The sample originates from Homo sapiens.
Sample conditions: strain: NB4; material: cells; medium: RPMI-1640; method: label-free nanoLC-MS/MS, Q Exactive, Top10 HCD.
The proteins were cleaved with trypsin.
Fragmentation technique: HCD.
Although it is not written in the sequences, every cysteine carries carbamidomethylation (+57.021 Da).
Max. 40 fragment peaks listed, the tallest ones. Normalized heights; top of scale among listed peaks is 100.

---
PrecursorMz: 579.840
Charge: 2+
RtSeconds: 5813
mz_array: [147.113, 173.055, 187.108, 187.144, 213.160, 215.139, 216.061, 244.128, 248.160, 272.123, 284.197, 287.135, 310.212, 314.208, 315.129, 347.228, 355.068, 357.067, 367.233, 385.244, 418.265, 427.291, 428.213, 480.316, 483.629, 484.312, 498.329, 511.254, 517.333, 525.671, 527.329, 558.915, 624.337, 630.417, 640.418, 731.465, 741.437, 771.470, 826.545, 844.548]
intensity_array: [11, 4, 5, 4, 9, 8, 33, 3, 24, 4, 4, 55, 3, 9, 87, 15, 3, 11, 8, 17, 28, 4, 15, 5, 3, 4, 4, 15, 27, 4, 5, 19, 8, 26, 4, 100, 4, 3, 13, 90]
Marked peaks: 147.113 y1 +K, 248.160 y2 +T, 347.228 y3 +V, 418.265 y4 +A, 517.333 y5 +V, 630.417 y6 +I, 731.465 y7 +T, 844.548 y8 +L, 216.061 b2 +(+43.01)-GD, 315.129 b3 +V, 428.213 b4 +L, 826.545 y8-H2O, 511.254 b5-H2O, 624.337 b6-H2O, 287.135 a3, 187.144 internal LT-CO, 213.160 internal VL, 215.139 internal LT, 284.197 internal IVA, 314.208 internal VLT, 385.244 internal TIVA, 427.291 internal VLTI
Proposed sequence: (+43.01)-GDVLTIVAVTK
Assignment confidence: very strong
Modified residues: carbamylation on the N-terminus | Theoretical neutral mass: 1157.6656 Da | Source protein: Tyrosine-protein kinase CSK (CSK, P41240) | Measured neutral mass: 1157.665 Da